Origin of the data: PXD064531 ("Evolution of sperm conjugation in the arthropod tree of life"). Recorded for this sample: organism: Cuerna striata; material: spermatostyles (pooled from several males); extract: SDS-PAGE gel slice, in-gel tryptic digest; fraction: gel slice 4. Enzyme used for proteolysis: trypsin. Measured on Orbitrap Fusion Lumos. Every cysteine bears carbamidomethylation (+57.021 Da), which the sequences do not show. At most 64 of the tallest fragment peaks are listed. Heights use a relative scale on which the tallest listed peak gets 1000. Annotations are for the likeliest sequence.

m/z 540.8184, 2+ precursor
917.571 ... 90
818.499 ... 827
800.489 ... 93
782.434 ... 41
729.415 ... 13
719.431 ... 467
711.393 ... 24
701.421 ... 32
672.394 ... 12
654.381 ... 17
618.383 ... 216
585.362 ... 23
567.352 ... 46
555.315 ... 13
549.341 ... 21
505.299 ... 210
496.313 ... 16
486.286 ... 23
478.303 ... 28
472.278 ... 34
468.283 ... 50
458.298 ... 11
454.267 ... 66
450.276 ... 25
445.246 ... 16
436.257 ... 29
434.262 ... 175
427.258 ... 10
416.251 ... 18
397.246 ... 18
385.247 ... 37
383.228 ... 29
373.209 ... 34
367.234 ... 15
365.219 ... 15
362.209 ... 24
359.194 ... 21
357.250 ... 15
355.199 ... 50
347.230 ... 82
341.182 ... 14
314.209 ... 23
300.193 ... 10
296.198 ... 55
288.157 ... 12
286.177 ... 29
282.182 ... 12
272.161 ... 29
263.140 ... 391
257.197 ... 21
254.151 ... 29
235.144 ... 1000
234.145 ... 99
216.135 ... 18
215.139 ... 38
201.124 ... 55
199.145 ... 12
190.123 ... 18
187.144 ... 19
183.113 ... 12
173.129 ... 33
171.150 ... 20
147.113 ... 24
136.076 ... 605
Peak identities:
147.113	y1
234.145	y2
347.230	y3
434.262	y4
505.299	y5
618.383	y6
719.431	y7
818.499	y8
917.571	y9
263.140	b2
362.209	b3
216.135	y2-H2O
416.251	y4-H2O
701.421	y7-H2O
800.489	y8-H2O
445.246	b4-H2O
235.144	a2
171.150	internal-VV-CO
173.129	internal-VT-CO
183.113	internal-VT-H2O
187.144	internal-TL-CO
199.145	internal-VV
201.124	internal-VT
215.139	internal-TL
254.151	internal-LAS-H2O
272.161	internal-LAS
282.182	internal-VVT-H2O
286.177	internal-TLA
288.157	internal-SLS
296.198	internal-VTL-H2O
300.193	internal-VVT
314.209	internal-VTL
359.194	internal-ASLS
373.209	internal-TLAS
385.247	internal-VTLA
136.076	imm Y
Top hit: YVVTLASLSK
Confidence: secure, 99%
Other contenders: none
PTMs: none; Theoretical neutral mass: 1079.6227 Da; Intensity explained: 87%; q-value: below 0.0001; Residues the ladder does not order: none